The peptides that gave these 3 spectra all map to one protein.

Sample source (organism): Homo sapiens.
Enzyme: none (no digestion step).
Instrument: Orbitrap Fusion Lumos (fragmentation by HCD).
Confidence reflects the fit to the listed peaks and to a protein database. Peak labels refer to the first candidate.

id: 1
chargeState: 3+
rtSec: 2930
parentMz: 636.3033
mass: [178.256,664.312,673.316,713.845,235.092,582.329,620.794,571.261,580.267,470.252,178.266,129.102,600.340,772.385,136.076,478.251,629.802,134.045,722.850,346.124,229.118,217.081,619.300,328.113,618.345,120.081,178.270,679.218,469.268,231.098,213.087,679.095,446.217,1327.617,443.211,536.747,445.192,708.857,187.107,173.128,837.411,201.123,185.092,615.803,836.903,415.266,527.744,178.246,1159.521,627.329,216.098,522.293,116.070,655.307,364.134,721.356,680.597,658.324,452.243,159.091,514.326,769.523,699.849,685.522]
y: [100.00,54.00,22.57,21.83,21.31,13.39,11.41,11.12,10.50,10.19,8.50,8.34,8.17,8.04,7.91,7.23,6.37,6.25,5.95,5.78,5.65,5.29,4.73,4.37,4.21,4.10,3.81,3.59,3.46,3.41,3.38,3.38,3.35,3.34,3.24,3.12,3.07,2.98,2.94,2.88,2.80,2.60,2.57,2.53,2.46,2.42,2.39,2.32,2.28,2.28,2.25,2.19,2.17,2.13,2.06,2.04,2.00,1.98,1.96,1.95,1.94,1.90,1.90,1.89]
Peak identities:
* 134.045 = y1
* 136.076 = imm Y
* 159.091 = imm W
* 185.092 = internal-SP
* 187.107 = internal-SV
* 201.123 = internal-VE-CO
* 213.087 = internal-ET-H2O
* 217.081 = y2-H2O
* 229.118 = internal-VE
* 231.098 = internal-ET
* 235.092 = y2
* 346.124 = y3-H2O
* 364.134 = y3
* 445.192 = y4-H2O
* 446.217 = b8-H2O 2+
* 478.251 = b4
* 527.744 = b9-H2O 2+
* 536.747 = b9 2+
* 571.261 = b10-H2O 2+
* 580.267 = b10 2+
* 620.794 = b11-H2O 2+
* 629.802 = b11 2+
* 664.312 = b12-H2O 2+
* 673.316 = b12 2+
* 713.845 = b13-H2O 2+
* 721.356 = b6
* 722.850 = b13 2+
* 772.385 = b14 2+
* 836.903 = b15 2+
* 837.411 = b15 2+ 13C
* 1159.521 = b10
* 1327.617 = b12-H2O
Proposed peptide: RSPHWGSTYSVSVVETD
Estimated probability: 0.99
Could also be: none

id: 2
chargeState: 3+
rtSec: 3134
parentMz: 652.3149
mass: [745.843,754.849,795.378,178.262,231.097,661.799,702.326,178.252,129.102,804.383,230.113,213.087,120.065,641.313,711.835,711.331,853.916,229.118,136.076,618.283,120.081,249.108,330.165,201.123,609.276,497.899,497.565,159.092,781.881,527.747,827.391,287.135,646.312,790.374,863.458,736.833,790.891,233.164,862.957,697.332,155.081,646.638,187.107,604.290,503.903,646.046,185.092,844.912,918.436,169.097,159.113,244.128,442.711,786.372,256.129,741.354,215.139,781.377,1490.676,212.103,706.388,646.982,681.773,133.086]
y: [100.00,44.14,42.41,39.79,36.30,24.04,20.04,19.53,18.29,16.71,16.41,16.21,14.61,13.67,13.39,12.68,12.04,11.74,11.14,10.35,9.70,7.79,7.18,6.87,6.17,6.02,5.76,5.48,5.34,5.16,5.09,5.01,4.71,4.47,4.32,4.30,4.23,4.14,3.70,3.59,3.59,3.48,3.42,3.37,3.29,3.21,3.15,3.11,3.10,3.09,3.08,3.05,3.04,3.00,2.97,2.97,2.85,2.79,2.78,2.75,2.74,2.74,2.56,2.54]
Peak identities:
* 120.065 = y1
* 136.076 = imm Y
* 159.092 = imm W
* 159.113 = internal-SV-CO
* 169.097 = internal-SV-H2O
* 185.092 = internal-SP
* 187.107 = internal-SV
* 201.123 = internal-VE-CO
* 229.118 = internal-VE
* 231.097 = y2-H2O
* 249.108 = y2
* 330.165 = y3-H2O
* 442.711 = b7 2+
* 527.747 = b9-H2O 2+
* 609.276 = b10-H2O 2+
* 618.283 = b10 2+
* 641.313 = b5
* 646.312 = prec-H2O 3+
* 646.638 = prec-NH3 3+
* 661.799 = b11 2+
* 702.326 = b12-H2O 2+
* 711.331 = b12 2+
* 711.835 = b12 2+ 13C
* 745.843 = b13-H2O 2+
* 754.849 = b13 2+
* 795.378 = b14-H2O 2+
* 804.383 = b14 2+
* 827.391 = b6
* 844.912 = b15-H2O 2+
* 853.916 = b15 2+
* 918.436 = b16 2+
* 1490.676 = b13-H2O
Proposed peptide: YRSPHWGSTYSVSVVET
Estimated probability: 0.99
Could also be: none

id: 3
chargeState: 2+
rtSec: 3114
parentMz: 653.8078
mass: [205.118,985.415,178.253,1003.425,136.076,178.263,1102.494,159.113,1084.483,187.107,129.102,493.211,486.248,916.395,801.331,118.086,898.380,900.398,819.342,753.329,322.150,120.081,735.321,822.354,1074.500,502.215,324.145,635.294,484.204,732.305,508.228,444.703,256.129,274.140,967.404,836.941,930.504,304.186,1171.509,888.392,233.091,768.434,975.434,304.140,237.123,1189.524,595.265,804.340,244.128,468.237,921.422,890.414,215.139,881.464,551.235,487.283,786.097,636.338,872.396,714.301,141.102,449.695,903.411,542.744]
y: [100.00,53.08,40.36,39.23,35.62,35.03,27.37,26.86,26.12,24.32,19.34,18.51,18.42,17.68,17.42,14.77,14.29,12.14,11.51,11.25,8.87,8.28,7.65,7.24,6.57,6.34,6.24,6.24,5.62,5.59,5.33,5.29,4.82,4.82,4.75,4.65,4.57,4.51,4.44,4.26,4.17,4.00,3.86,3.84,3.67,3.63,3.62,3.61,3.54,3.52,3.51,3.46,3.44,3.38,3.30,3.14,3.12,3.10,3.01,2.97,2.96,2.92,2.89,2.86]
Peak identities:
* 118.086 = y1
* 136.076 = imm Y
* 187.107 = y2-H2O
* 205.118 = y2
* 256.129 = internal-SVS-H2O
* 274.140 = internal-SVS
* 304.140 = b3-H2O
* 304.186 = y3
* 322.150 = b3
* 324.145 = internal-HW
* 449.695 = b8-H2O 2+
* 493.211 = b9-H2O 2+
* 502.215 = b9 2+
* 508.228 = b4
* 542.744 = b10-H2O 2+
* 595.265 = b11 2+
* 735.321 = b7-H2O
* 753.329 = b7
* 898.380 = b8-H2O
* 916.395 = b8
* 975.434 = a9
* 985.415 = b9-H2O
* 1003.425 = b9
* 1074.500 = a10
* 1084.483 = b10-H2O
* 1102.494 = b10
* 1171.509 = b11-H2O
* 1189.524 = b11
Proposed peptide: SPHWGSTYSVSV
Estimated probability: 0.99
Could also be: none

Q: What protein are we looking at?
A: Prostaglandin-H2 D-isomerase (PTGDS, P41222).

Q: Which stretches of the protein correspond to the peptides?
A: YRSPHWGSTYSVSVVET (107-123), RSPHWGSTYSVSVVETD (108-124), SPHWGSTYSVSV (109-120).

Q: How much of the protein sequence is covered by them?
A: Of the 190 residues in the protein, the peptides cover 18, or 9%.